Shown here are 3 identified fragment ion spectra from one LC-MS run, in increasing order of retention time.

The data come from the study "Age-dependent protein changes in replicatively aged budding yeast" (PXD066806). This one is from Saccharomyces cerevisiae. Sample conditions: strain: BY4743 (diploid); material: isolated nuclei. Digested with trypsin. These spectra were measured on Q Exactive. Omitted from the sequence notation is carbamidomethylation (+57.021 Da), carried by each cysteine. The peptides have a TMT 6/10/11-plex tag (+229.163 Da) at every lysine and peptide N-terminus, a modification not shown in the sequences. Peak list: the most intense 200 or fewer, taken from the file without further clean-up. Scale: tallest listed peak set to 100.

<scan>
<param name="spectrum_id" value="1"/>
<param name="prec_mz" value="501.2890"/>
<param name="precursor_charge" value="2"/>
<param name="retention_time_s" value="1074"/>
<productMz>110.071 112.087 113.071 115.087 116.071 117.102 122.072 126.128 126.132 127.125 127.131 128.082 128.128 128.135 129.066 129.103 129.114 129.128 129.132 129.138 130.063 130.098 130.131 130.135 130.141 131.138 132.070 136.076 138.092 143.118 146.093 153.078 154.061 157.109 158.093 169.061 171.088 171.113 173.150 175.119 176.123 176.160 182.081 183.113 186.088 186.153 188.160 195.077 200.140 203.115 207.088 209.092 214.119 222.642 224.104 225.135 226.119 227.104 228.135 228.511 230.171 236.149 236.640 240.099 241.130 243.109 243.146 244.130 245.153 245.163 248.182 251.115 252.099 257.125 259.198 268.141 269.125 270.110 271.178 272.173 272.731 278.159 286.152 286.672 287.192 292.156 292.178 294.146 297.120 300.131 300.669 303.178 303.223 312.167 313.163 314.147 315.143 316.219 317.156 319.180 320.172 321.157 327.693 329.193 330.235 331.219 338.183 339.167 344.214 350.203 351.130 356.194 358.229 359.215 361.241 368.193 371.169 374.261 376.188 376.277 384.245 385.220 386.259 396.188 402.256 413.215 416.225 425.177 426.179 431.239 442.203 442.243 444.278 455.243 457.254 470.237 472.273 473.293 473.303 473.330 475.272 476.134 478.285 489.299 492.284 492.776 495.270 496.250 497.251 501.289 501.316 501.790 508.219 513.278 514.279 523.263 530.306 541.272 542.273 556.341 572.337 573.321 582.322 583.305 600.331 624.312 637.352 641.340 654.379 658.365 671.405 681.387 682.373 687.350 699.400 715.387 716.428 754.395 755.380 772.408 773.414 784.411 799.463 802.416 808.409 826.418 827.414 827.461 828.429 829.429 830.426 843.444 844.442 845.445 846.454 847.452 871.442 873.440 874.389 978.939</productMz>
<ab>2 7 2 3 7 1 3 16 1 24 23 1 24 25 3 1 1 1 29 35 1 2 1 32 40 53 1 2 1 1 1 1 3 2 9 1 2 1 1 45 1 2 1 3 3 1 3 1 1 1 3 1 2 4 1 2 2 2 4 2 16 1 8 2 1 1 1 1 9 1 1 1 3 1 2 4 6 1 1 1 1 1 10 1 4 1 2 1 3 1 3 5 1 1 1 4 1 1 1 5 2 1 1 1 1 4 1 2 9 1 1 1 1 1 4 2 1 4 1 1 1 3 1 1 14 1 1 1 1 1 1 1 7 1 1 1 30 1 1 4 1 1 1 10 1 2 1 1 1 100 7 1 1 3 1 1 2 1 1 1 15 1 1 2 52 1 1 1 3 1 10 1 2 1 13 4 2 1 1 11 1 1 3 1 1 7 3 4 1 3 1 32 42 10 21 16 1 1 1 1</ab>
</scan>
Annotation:
ion	m/z
R-NH3 immonium	112.087
reporter ion	126.128
reporter ion	126.132
reporter ion	127.125
reporter ion	127.131
reporter ion	128.128
reporter ion	128.135
R immonium	129.114
reporter ion	129.128
reporter ion	129.132
reporter ion	129.138
reporter ion	130.131
reporter ion	130.135
reporter ion	130.141
reporter ion	131.138
y(1)-H2O	157.109
y(1)-NH3	158.093
y(1)	175.119
y(1) iso1	176.123
tag ion	230.171
a(1)	259.198
y(2)-NH3	286.152
b(1)	287.192
y(2)	303.178
int GQQ	314.147
a(2)	316.219
b(2)	344.214
int QQV	356.194
y(3)-NH3	385.220
int GQQV	413.215
a(3)	444.278
b(3)-NH3	455.243
b(3)	472.273
parent-H2O 2+	492.284
parent-NH3 2+	492.776
parent 2+	501.289
parent 2+ iso1	501.790
y(4)-NH3	513.278
y(4)-NH3 iso1	514.279
y(4)	530.306
a(4)	572.337
b(4)-H2O	582.322
b(4)-NH3	583.305
b(4)	600.331
y(5)-NH3	641.340
y(5)	658.365
a(5)	671.405
b(5)-H2O	681.387
b(5)-NH3	682.373
b(5)	699.400
y(6)	715.387
a(6)	799.463
b(6)	827.461
Putative IDs:
  GGQQVQR | high
Modifications: only the fixed ones
Formula: C38[13C]4H73N14[15N]O13
Source protein: V-type proton ATPase subunit D (VMA8, P32610)
Measured neutral mass: 1000.563 Da

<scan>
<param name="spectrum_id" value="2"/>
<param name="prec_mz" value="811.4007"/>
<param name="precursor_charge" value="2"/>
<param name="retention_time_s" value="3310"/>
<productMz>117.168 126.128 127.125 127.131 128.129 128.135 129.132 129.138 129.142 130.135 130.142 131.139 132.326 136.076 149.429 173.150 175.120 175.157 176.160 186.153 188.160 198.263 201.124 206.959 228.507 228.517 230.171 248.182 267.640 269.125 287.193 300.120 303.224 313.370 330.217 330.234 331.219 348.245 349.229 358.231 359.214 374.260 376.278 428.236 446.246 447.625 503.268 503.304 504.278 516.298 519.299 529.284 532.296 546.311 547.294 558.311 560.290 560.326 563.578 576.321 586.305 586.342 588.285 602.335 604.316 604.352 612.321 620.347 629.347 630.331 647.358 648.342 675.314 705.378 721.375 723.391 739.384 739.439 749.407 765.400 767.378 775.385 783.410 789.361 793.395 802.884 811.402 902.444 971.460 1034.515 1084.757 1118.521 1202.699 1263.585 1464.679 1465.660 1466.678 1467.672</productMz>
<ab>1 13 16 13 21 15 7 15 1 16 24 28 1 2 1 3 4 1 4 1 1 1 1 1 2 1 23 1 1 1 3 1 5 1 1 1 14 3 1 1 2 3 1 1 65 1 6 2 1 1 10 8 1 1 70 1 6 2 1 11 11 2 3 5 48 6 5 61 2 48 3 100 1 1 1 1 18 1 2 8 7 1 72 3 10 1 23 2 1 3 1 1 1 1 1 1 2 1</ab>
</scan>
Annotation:
ion	m/z
reporter ion	126.128
reporter ion	127.125
reporter ion	127.131
reporter ion	128.129
reporter ion	128.135
reporter ion	129.132
reporter ion	129.138
reporter ion	129.142
reporter ion	130.135
reporter ion	130.142
reporter ion	131.139
y(1)	175.120
tag ion	230.171
a(1)	331.219
b(1)	359.214
y(4)	504.278
a(3)	560.290
b(3)	588.285
b(4)	675.314
b(5)	789.361
parent-NH3 2+	802.884
parent 2+	811.402
b(6)	902.444
b(7)-H2O	971.460
y(9)	1034.515
b(8)	1118.521
y(11)	1263.585
Putative IDs:
  ENDSNISETVER | fairly high
Modifications: only the fixed ones
Formula: C62[13C]4H109N18[15N]O28
Source protein: ADP-ribosylation factor guanine nucleotide-exchange factor SEC7 (SEC7, P11075)
Measured neutral mass: 1620.787 Da

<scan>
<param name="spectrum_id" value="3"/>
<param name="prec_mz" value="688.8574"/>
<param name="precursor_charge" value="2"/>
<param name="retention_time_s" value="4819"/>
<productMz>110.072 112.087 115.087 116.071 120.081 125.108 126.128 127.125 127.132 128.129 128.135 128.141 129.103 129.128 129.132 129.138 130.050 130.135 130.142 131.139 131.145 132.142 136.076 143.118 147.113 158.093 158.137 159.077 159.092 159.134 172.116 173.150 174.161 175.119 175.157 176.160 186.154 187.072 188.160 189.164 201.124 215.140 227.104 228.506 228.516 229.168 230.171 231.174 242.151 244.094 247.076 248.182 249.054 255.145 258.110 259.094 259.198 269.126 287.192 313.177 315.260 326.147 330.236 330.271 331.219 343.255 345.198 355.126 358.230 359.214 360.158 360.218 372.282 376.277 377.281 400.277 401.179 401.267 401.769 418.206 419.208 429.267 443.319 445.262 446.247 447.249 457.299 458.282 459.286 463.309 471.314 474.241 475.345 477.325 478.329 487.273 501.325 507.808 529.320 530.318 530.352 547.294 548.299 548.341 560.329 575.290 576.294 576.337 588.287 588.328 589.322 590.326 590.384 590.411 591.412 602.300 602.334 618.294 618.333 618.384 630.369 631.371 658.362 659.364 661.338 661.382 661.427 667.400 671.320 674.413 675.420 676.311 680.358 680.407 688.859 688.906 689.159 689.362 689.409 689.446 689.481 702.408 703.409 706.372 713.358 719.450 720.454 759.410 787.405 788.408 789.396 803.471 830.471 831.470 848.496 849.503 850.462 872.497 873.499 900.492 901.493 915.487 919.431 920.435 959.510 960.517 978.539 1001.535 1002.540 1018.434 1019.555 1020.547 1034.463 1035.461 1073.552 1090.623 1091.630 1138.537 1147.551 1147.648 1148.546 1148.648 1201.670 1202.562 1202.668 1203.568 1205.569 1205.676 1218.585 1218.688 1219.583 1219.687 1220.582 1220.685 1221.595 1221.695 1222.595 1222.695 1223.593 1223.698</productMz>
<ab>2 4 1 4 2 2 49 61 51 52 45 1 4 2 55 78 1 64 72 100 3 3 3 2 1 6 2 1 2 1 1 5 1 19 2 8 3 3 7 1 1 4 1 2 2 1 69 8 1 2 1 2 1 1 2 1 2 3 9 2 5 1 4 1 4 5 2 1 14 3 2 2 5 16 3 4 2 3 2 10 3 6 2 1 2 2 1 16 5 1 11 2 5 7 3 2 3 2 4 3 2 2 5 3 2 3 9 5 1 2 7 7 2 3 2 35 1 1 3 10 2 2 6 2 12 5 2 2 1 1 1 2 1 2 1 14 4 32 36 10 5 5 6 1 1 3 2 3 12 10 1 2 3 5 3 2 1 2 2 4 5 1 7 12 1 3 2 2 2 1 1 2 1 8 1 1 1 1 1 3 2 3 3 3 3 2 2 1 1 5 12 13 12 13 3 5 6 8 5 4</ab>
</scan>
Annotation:
ion	m/z
R-NH3 immonium	112.087
reporter ion	126.128
reporter ion	127.125
reporter ion	127.132
reporter ion	128.129
reporter ion	128.135
reporter ion	128.141
reporter ion	129.128
reporter ion	129.132
reporter ion	129.138
reporter ion	130.135
reporter ion	130.142
reporter ion	131.139
reporter ion	131.145
reporter ion iso1	132.142
y(1)-NH3	158.093
y(1)	175.119
tag ion	230.171
tag ion iso1	231.174
a(1)	315.260
b(1)	343.255
y(4)-NH3	401.179
y(4)	418.206
y(4) iso1	419.208
b(2)	458.282
b(2) iso1	459.286
b(3)	589.322
a(4)	674.413
parent 2+	688.859
b(4)	702.408
b(5)	830.471
y(8)	919.431
b(6)	959.510
y(9)	1034.463
b(8)	1073.552
Putative IDs:
  IDMLQEGGER | fairly high
Modifications: only the fixed ones
Formula: C54[13C]4H98N15[15N]O20S
Source protein: Vacuolar protein sorting-associated protein 21 (VPS21, P36017)
Measured neutral mass: 1375.700 Da